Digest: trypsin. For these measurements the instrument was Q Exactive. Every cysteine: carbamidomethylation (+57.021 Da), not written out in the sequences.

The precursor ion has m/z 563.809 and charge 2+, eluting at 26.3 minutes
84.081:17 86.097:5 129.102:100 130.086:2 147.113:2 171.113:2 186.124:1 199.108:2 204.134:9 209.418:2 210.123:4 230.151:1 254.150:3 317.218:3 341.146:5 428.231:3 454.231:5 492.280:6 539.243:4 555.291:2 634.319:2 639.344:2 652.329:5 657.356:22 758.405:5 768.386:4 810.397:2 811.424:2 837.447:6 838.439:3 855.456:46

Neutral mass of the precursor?
1125.603 Da; that is (m/z − 1.00728) times 2.

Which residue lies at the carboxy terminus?
Lysine [K].

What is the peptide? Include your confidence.
(+42.01)-TKPTPNEIGK
Posterior probability: 99%
Other possibilities: none in contention

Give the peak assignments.
y(1) at 147.113; y(2) at 204.134; y(3) at 317.218; y(6) at 657.356; y(7) at 758.405; y(8) at 855.456; y(8)(2+) at 428.231; y(9)(2+) at 492.280; b(7) at 810.397; y(1)-H2O at 129.102; y(1)-NH3 at 130.086; y(2)-H2O at 186.124; y(6)-H2O at 639.344; y(8)-H2O at 837.447; b(2)-H2O at 254.150; precursor-NH3(2+) at 555.291; int. IG at 171.113; int. PT at 199.108; int. PNE at 341.146; int. PNEI at 454.231; int. PTPNE at 539.243; int. PTPNEI at 652.329; imm(K-NH3) at 84.081; imm(L/I) at 86.097

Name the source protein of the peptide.
27-O-demethylrifamycin SV methyltransferase (RAM_03320, G0FUS0), residues 2 to 11.